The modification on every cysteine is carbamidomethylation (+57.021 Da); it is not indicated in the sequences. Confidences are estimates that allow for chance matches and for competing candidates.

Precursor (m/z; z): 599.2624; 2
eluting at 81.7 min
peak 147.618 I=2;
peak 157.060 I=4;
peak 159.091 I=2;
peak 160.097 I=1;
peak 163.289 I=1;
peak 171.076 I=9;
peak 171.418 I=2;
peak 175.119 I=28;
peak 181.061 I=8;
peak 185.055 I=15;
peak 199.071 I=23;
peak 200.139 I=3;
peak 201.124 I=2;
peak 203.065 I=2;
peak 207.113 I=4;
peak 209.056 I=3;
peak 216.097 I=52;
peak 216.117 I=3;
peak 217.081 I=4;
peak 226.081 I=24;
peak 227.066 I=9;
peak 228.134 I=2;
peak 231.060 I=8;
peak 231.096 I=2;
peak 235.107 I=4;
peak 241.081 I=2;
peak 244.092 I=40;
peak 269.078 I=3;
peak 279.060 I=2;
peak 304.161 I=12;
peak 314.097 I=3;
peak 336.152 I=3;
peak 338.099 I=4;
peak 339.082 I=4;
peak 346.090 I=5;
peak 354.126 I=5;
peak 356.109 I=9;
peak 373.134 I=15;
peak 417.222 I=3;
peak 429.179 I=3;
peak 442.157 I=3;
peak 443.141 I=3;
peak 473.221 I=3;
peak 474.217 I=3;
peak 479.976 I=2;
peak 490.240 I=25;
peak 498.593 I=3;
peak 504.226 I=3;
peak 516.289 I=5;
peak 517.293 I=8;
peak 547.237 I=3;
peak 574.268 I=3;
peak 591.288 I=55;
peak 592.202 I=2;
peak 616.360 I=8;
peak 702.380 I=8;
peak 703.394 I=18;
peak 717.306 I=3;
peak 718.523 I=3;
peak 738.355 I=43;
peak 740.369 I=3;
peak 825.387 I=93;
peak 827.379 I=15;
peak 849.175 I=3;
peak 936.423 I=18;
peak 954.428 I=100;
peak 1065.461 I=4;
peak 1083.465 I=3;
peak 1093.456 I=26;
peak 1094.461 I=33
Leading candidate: NEESFTWER
Certainty: confident, 99%
Lower-ranked matches: none
Mods: none | Monoisotopic mass: 1196.5098 Da | Explained intensity: 69% | From protein: S-adenosylmethionine synthase (metK, Q6MPK2) | Protein positions: 364-372 | Taxon: Bdellovibrio bacteriovorus | Order taken from the database: none
Peaks accounted for:
imm W	159.091
y1	175.119
internal ES-H2O	199.071
internal SF-CO	207.113
a2	216.097
internal ES	217.081
b2-H2O	226.081
b2-NH3	227.066
internal SF	235.107
b2	244.092
y2	304.161
b3-NH3	356.109
b3	373.134
b4-H2O	442.157
b4-NH3	443.141
y3	490.240
y4	591.288
y5	738.355
y6	825.387
y7-H2O	936.423
y7	954.428
y8-H2O	1065.461
y8	1083.465

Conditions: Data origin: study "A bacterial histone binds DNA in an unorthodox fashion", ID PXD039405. The sample: organism: Bdellovibrio bacteriovorus; material: cells; extract: whole cell extract; method: Q Exactive, HCD, 120 min gradient. Protein digestion was performed with trypsin. Fragmentation | HCD.